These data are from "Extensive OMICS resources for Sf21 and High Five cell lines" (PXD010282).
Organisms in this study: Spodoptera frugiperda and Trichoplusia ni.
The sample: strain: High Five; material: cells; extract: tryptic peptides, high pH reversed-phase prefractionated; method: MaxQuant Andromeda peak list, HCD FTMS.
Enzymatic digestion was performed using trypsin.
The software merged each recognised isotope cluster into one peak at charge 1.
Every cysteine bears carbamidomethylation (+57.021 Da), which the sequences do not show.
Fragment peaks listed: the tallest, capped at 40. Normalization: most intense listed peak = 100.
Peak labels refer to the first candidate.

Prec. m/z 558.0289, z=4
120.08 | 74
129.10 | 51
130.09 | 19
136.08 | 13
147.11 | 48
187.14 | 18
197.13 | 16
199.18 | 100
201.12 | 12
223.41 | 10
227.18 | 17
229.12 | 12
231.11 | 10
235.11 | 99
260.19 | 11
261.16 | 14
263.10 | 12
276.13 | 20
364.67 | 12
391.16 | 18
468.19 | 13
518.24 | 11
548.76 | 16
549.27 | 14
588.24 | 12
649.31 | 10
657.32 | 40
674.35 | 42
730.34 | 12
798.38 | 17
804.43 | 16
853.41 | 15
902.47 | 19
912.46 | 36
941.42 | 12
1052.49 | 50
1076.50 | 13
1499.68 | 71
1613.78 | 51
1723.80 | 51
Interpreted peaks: 120.08 -> imm. F | 129.10 -> y1-H2O | 130.09 -> y1-NH3 | 136.08 -> imm. Y | 147.11 -> y1 | 199.18 -> a2 | 201.12 -> int(LD-CO) | 227.18 -> b2 | 229.12 -> int(LD) | 235.11 -> int(DF-CO) | 261.16 -> y2 | 263.10 -> int(DF) | 276.13 -> int(FQ) | 391.16 -> int(DFQ) | 657.32 -> y11 2+ | 674.35 -> y6 | 798.38 -> y14-NH3 2+ | 912.46 -> y8 | 1499.68 -> y13 | 1723.80 -> y15-NH3
Ranked matches:
1. LLDFQLADTHYHTPTNTNK - 0.90
Molecular formula: C99H149N27O32
Intensity explained: 69%
Cleavages seen: 7 of 18
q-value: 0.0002
Protein's organism: Trichoplusia ni
Observed mass: 2228.086 Da
Order not shown by the fragments: D3-L6, A7-D8, T9-Y11, H12-T13, P14-T17